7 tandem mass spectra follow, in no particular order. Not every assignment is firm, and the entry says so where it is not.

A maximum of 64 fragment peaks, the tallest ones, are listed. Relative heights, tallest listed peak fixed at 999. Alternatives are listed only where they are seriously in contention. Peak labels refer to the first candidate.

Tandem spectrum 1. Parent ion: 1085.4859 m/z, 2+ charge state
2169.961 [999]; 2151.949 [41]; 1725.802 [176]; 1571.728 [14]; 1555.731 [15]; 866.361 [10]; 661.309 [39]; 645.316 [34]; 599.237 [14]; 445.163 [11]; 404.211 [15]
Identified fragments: none made
Rank 1: no confident match

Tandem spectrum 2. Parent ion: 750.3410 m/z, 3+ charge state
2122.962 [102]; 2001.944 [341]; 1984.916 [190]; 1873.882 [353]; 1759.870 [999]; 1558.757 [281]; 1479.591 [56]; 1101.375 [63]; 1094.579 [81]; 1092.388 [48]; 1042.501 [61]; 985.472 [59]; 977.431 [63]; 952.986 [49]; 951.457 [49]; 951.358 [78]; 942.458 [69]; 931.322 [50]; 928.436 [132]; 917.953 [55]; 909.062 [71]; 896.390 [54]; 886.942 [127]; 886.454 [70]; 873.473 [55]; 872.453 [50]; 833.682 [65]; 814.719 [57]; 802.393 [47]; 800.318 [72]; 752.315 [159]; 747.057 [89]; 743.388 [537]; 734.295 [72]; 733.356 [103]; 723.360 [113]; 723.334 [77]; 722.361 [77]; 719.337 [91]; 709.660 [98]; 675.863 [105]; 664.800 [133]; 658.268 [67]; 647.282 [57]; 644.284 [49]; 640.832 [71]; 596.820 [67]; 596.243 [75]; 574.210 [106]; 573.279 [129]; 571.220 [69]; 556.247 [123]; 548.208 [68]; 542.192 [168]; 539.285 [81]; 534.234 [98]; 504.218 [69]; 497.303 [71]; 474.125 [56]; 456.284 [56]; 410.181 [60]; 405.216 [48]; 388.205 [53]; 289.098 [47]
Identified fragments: {"y6": 743.388, "y15": 1873.882, "y16": 2001.944, "y12": 1558.757, "y16-NH3": 1984.916, "y15-H2O++": 928.436, "y4": 573.279, "y4-NH3": 556.247, "y9-NH3++": 539.285, "y9": 1094.579, "b8-H2O": 951.358, "y11++": 722.361, "y10++": 640.832, "b4-NH3": 474.125}
Rank 1: SC[Carbamidomethyl]QDSLDYWTIHGLWPDR
Probability correct: 90%
Calculated monoisotopic mass: 2248.0008 Da
Mass error: +0.2 ppm
Share of listed intensity explained: 35%
Peptide ends: one end was not made by the enzyme

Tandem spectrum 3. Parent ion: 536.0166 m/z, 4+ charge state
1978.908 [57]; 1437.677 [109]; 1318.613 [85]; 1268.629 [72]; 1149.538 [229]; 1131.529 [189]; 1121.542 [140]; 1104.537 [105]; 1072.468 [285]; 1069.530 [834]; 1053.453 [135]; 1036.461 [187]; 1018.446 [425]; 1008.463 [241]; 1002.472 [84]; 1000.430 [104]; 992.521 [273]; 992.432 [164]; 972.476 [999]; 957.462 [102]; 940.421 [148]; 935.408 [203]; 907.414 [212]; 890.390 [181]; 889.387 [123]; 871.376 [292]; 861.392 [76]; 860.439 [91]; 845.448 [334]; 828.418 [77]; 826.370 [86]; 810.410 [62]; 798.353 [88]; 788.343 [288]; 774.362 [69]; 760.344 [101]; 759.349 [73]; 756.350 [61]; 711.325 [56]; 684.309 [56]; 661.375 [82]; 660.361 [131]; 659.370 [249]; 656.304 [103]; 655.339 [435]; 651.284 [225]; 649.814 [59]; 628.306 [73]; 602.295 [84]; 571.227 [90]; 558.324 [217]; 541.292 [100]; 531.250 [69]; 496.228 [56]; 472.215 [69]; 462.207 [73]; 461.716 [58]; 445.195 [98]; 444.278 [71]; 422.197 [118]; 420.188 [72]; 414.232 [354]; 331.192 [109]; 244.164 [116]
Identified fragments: {"b10-H2O": 1018.446, "y7": 845.448, "y8": 992.521, "y6": 659.370, "a10": 1008.463, "b11": 1149.538, "y5": 558.324, "a9": 907.414, "b9": 935.408, "b11-H2O": 1131.529, "b10": 1036.461, "a11": 1121.542, "y2": 244.164, "y3": 331.192, "y5-NH3": 541.292, "b6": 571.227, "b8": 798.353, "y7-NH3": 828.418, "y4": 444.278, "b7": 684.309}
Rank 1: FN[Deamidated]GGGHINHTIFWTNLSPK
Probability correct: 98%
Calculated monoisotopic mass: 2140.0490 Da
Mass error: -5.5 ppm
Share of listed intensity explained: 34%

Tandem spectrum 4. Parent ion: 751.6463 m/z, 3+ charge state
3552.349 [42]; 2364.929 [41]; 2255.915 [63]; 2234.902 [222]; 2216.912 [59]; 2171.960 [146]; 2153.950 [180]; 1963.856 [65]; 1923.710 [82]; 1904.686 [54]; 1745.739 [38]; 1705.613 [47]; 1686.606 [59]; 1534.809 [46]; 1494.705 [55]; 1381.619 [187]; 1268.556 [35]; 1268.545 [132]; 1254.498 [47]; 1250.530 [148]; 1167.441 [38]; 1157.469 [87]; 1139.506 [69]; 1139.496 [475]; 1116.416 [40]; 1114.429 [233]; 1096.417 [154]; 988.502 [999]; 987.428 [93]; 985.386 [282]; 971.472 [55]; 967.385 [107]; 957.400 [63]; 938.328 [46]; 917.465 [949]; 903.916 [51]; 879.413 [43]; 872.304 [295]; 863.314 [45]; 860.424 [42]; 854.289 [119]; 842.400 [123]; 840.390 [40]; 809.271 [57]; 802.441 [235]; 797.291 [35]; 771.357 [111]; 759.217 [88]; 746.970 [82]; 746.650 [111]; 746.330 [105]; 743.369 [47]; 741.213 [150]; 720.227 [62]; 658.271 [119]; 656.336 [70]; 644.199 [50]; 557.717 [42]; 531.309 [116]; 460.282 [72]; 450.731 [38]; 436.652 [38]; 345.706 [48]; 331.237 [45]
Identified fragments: {"y9": 988.502, "y8": 917.465, "y10": 1139.496, "b7": 872.304, "b8": 985.386, "y7": 802.441, "b9": 1114.429, "y12": 1381.619, "b9-H2O": 1096.417, "b6-H2O": 741.213, "y11-H2O": 1250.530, "y11": 1268.545, "b7-H2O": 854.289, "y5": 531.309, "b8-H2O": 967.385, "b6": 759.217, "y4": 460.282, "y17": 1963.856, "y9-NH3": 971.472, "y13": 1494.705, "b16-H2O": 1904.686, "b5": 644.199, "b14-NH3": 1705.613, "y3": 331.237, "b9++": 557.717, "b7++": 436.652, "y8-NH3++": 450.731}
Rank 1: EC[Carbamidomethyl]C[Carbamidomethyl]HGDLLEC[Trioxidation]ADDRAELAK
Probability correct: 90%
Calculated monoisotopic mass: 2251.9144 Da
Mass error: +1.2 ppm
Share of listed intensity explained: 66%

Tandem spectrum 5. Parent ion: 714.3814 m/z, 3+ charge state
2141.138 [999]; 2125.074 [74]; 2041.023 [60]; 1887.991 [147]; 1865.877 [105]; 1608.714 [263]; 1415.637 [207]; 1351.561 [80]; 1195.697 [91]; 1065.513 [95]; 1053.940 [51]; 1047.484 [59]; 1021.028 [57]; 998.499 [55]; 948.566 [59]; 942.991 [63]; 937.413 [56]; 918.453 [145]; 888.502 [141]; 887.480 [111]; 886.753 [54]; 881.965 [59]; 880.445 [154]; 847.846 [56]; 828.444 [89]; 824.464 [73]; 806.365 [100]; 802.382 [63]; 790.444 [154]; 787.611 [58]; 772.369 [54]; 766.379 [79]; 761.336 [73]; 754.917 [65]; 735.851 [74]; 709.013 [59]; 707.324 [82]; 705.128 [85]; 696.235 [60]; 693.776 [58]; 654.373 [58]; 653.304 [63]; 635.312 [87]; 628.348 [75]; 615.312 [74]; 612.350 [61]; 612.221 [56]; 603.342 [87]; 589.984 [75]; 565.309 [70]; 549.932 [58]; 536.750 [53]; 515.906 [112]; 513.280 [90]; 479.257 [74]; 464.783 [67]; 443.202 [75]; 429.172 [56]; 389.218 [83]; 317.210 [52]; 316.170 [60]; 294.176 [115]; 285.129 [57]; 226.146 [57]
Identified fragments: {"p": 2141.138, "y15++": 880.445, "y16": 1887.991, "y8": 918.453, "y9": 1065.513, "b10-H2O++": 603.342, "y13-H2O++": 766.379, "y5-H2O": 615.312, "b13++": 754.917, "b10++": 612.350, "b8": 948.566}
Rank 1: [Delta:H(2)C(2)]-NLKPIKPMQFLGDEETVR
Probability correct: 35%

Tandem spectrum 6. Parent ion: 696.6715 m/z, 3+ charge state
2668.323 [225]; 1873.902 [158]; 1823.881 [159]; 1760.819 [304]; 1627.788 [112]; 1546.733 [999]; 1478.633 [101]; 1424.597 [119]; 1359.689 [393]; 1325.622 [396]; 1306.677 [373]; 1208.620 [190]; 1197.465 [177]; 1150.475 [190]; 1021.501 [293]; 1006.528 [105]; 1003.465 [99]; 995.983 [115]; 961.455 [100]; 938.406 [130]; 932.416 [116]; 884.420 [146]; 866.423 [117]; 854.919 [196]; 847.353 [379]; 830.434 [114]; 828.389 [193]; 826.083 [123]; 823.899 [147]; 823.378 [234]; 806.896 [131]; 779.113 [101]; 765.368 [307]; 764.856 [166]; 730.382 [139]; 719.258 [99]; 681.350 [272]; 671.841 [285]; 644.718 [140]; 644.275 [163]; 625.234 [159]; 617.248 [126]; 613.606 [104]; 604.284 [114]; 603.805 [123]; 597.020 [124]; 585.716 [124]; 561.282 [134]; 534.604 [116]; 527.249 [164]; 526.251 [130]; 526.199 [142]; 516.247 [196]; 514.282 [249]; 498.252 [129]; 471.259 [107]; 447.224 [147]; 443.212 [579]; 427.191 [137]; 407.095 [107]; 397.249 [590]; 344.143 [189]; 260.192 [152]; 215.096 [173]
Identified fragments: {"y13": 1546.733, "y3": 397.249, "b4": 443.212, "y13-NH3++": 765.368, "y15": 1760.819, "y8": 1021.501, "int. DID": 344.143, "y13-H2O++": 764.856, "y16": 1873.902, "y2": 260.192, "y7": 884.420, "int. PDVDV": 526.251, "y7-H2O": 866.423, "y14-H2O": 1627.788, "y8-H2O": 1003.465}
Rank 1: VDIDVPDVDVHGPDW[Dioxidation]HLK
Probability correct: 35%

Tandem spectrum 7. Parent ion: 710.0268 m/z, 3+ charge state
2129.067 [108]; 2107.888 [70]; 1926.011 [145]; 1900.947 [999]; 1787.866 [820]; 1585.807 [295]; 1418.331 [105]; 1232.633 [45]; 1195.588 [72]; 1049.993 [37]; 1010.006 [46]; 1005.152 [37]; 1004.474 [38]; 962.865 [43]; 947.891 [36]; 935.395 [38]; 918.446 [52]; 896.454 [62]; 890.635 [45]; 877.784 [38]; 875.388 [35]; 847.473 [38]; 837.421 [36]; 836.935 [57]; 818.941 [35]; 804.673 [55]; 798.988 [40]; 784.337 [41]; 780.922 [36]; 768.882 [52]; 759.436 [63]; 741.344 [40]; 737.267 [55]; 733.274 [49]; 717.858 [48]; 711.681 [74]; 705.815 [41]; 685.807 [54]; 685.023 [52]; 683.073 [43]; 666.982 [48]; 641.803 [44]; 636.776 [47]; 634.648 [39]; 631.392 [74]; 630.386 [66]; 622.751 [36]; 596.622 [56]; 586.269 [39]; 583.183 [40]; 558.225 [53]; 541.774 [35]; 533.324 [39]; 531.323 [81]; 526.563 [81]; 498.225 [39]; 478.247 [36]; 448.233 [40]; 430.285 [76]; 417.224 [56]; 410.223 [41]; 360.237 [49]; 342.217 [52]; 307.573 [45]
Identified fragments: {"y18": 1900.947, "y17": 1787.866, "y15": 1585.807, "y5": 531.323, "y4": 430.285, "b11": 1195.588, "y6": 630.386, "y7": 759.436, "y17+++": 596.622, "y3-NH3": 342.217, "b12++": 641.803, "b14-NH3++": 741.344}
Rank 1: NLIDSPGHVDFSSEVTAALR
Probability correct: 85%
Calculated monoisotopic mass: 2127.0596 Da
Mass error: -0.5 ppm
Share of listed intensity explained: 50%
Peptide ends: one end was not made by the enzyme

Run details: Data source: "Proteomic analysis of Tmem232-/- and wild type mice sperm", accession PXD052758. Origin (species): Mus musculus. Proteins were cut into peptides with trypsin. The instrument in this experiment was timsTOF Pro. Multiply charged fragments may be listed at their singly charged m/z, since the data were charge-deconvoluted.